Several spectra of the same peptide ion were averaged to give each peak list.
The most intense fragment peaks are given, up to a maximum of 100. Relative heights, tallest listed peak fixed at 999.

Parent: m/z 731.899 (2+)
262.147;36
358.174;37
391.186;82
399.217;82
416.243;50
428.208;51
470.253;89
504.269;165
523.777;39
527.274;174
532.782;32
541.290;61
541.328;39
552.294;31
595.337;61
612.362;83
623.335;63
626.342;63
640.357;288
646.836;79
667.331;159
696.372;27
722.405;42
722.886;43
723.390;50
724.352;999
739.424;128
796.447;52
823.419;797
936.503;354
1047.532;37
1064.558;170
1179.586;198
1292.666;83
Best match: AVLDQLVGYLESR - very strong
Modified residues: none
Chemical formula: C65H107N17O21
Monoisotopic mass: 1461.7827 Da
Intensity explained: 92%
Bond coverage: 11 of 12
Marked peaks: y2 262.147 | y3 391.186 | b4 399.217 | internal-LDQL 470.253 | y4 504.269 | y9-18(2+) 523.777 | b5 527.274 | y9(2+) 532.782 | a6 612.362 | b6-17 623.335 | b6 640.357 | y11(2+) 646.836 | y5 667.331 | y12(2+) 696.372 | b7-17 722.405 | p-18(2+) 722.886 | p-18(2+) isotope 723.390 | y6 724.352 | b7 739.424 | b8 796.447 | y7 823.419 | y8 936.503 | y9-17 1047.532 | y9 1064.558 | y10 1179.586 | y11 1292.666

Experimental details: Sample source (organism): Zea mays. Frag. method: CID.